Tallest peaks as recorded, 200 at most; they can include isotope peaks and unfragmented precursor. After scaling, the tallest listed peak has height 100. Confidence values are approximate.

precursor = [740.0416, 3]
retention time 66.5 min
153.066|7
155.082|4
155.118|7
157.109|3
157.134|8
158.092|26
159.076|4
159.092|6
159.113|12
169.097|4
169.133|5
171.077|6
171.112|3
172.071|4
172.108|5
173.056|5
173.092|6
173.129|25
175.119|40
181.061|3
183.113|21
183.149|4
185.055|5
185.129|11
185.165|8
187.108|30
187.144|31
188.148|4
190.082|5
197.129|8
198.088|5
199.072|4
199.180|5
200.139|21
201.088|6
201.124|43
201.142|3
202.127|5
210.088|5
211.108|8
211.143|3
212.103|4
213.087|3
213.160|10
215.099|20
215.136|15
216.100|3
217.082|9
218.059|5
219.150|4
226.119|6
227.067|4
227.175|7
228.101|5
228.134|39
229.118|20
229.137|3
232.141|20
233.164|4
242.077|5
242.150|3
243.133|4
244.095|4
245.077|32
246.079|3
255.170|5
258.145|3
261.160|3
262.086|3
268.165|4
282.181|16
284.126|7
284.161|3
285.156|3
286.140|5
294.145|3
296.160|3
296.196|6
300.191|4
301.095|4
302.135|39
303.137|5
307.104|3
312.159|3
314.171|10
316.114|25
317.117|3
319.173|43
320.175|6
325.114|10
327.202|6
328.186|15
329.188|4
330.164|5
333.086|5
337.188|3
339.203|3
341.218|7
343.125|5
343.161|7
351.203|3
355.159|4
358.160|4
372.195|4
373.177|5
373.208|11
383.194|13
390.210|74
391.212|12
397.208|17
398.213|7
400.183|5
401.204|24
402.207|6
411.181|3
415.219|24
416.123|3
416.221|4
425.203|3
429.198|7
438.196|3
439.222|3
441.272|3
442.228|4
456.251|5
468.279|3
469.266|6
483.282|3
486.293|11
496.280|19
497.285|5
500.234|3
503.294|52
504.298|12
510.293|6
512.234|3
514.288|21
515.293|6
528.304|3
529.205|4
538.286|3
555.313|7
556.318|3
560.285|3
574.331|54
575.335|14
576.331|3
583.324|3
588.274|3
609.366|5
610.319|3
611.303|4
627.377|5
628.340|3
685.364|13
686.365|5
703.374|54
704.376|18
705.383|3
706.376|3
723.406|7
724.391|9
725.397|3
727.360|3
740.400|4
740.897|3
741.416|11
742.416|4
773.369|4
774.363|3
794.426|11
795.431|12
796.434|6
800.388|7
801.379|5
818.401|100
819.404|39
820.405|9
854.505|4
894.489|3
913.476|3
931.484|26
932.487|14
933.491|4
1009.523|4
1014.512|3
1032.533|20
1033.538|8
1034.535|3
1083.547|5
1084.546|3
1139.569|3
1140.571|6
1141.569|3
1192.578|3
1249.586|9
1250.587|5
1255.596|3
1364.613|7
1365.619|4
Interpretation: ISVDVLNLDGC(+57.02)TIDEALASGR (0.99)
PTMs: carbamidomethylation on C11
Elemental formula: C92H156N26O35S
Calculated monoisotopic mass: 2217.0947 Da
Precursor mass error: +3.7 ppm
Share of listed intensity explained: 74%
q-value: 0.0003
Measured neutral mass: 2217.103 Da
Peak annotations:
  175.119 y1
  232.141 y2
  319.173 y3
  390.210 y4
  503.294 y5
  574.331 y6
  703.374 y7
  818.401 y8
  931.484 y9
  1032.533 y10
  1249.586 y12
  1364.613 y13
  201.124 b2
  300.191 b3
  415.219 b4
  514.288 b5
  627.377 b6
  854.505 b8
  157.109 y1-H2O
  158.092 y1-NH3
  372.195 y4-H2O
  685.364 y7-H2O
  800.388 y8-H2O
  801.379 y8-NH3
  913.476 y9-H2O
  588.274 y11-NH3²⁺
  183.113 b2-H2O
  282.181 b3-H2O
  397.208 b4-H2O
  496.280 b5-H2O
  609.366 b6-H2O
  723.406 b7-H2O
  724.391 b7-NH3
  1009.523 b10-NH3
  173.129 a2
  486.293 a5
  157.134 internal AL-CO
  159.076 internal AS
  159.113 internal SV-CO
  169.097 internal SV-H2O
  173.056 internal DG
  173.092 internal EA-CO
  185.129 internal AL
  185.165 internal VL-CO
  187.108 internal SV
  198.088 internal ASG-H2O
  200.139 internal LN-CO
  201.088 internal EA
  213.160 internal VL
  216.100 internal ASG
  217.082 internal DE-CO
  218.059 internal GC(+57.02)
  227.067 internal DE-H2O
  228.134 internal LN
  229.118 internal LD
  245.077 internal DE
  262.086 internal C(+57.02)T
  284.126 internal SVD-H2O
  286.140 internal LDG
  302.135 internal SVD
  314.171 internal VDV
  316.114 internal DEA
  327.202 internal VLN
  328.186 internal DVL
  330.164 internal TID
  333.086 internal DGC(+57.02)
  341.218 internal LNL
  343.161 internal NLD
  358.160 internal IDE
  400.183 internal NLDG
  401.204 internal SVDV
  429.198 internal IDEA
  442.228 internal DVLN
  201.142 internal LN-CO isotope
  202.127 b2 isotope
  229.137 internal LN isotope
  246.079 internal DE isotope
  303.137 internal SVD isotope
  317.117 internal DEA isotope
  320.175 y3 isotope
  329.188 internal DVL isotope
  391.212 y4 isotope
  398.213 b4-H2O isotope
  402.207 internal SVDV isotope
  416.221 b4 isotope
  497.285 b5-H2O isotope
  504.298 y5 isotope
  515.293 b5 isotope
  575.335 y6 isotope
  686.365 y7-H2O isotope
  704.376 y7 isotope
  705.383 y7 2nd isotope
  725.397 b7-NH3 isotope
  819.404 y8 isotope
  820.405 y8 2nd isotope
  932.487 y9 isotope
  933.491 y9 2nd isotope
  1033.538 y10 isotope
  1034.535 y10 2nd isotope
  1250.587 y12 isotope
  1365.619 y13 isotope

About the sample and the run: Proteins were proteolysed with trypsin. Fragmentation: HCD.